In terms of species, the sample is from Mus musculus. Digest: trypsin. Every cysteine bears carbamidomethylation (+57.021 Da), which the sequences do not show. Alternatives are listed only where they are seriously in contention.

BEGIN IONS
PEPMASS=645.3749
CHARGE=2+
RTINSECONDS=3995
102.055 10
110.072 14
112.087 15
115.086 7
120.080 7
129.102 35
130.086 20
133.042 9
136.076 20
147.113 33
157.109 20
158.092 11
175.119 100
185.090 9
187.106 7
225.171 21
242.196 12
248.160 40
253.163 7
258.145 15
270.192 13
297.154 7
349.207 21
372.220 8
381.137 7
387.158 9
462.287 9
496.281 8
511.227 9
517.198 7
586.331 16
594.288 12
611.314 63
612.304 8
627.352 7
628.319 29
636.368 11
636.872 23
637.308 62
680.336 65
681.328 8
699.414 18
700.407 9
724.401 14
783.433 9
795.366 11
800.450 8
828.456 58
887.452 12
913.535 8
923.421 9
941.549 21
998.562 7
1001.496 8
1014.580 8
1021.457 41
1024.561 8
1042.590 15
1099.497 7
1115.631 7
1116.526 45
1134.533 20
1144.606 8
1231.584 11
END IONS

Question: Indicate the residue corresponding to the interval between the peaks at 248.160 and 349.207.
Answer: Observed 101.047, residue mass 101.048, matched to threonine (T).

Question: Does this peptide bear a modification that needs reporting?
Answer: None.

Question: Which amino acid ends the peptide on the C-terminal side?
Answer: Lysine (K)

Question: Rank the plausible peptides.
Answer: RSTQLLELTTK
How sure: almost certain, 99%

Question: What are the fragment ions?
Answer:
b7 828.456
y2 248.160
y1-H2O 129.102
y1 147.113
y3 349.207
b8 941.549
y1-NH3 130.086
b6 699.414
b5 586.331
b9 1042.590
Imm-R-NH3 112.087
precursor-H2O++ 636.368
Imm-E 102.055
y4 462.287
y10-H2O 1115.631
Likely also present: RLPEDLYNDR, 2+, precursor 645.83. Ions: y1 175.119, b2 270.192, b5 611.314, y5 680.336, b6 724.401, y6 795.366, y8 1021.457, b9 1116.526, y9 1134.533